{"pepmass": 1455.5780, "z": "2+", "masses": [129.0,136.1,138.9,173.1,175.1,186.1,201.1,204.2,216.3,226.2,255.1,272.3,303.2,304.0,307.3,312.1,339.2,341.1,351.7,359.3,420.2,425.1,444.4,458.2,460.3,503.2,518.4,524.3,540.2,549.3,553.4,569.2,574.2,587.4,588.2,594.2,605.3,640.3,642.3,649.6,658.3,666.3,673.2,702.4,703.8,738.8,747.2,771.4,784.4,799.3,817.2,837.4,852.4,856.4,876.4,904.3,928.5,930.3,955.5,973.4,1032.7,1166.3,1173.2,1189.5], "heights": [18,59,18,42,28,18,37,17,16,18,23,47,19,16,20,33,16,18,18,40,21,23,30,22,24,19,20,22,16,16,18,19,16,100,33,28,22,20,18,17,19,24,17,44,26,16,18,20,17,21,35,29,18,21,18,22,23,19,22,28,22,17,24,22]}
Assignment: not identified

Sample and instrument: The analysed material came from Mus musculus. Source instrument: Orbitrap Fusion Lumos. Fragment m/z values are accurate only to about 0.5.